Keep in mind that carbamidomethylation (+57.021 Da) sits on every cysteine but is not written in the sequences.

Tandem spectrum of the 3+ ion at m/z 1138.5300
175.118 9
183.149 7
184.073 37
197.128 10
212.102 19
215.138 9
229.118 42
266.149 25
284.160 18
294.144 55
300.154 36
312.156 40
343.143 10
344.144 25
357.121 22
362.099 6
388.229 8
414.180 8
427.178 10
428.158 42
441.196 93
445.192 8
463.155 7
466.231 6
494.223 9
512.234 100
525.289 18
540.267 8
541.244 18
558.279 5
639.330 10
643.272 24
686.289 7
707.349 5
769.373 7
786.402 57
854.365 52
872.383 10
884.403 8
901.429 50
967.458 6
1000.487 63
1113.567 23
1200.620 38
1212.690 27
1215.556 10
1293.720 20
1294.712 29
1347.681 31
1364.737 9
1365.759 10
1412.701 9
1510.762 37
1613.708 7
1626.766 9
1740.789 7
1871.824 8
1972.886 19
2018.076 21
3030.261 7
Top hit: [Gln->pyro-Glu]-QTVEAMQTILDDLTMDDYFSIVDFNHNVR - 0.99
Mods: cyclisation to pyroglutamate on the N-terminus
Calculated mass: 3412.5592 Da
Precursor error: +2.6 ppm
Explained intensity: 71%
Backbone bonds with an ion: 19 of 28
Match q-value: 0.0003
Peaks accounted for: y1 (175.118) | TI-H2O internal (197.128) | TI internal (215.138) | VE internal (229.118) | a3 (284.160) | b3-H2O (294.144) | VEA internal (300.154) | b3 (312.156) | LDD internal (344.144) | MDD internal (362.099) | y3 (388.229) | b4 (441.196) | DDLT internal (445.192) | b5-H2O (494.223) | b5 (512.234) | y4 (525.289) | y5 (639.330) | b6 (643.272) | y6-NH3 (769.373) | y6 (786.402) | b8-H2O (854.365) | b8 (872.383) | y7-NH3 (884.403) | y7 (901.429) | b9-H2O (967.458) | y8 (1000.487) | y9 (1113.567) | y10 (1200.620) | y11 (1347.681) | y12 (1510.762) | y14 (1740.789) | y15 (1871.824) | y16 (1972.886)

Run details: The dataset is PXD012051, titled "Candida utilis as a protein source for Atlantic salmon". The specimen is from Salmo salar. Digested with trypsin. These spectra were measured on Q Exactive.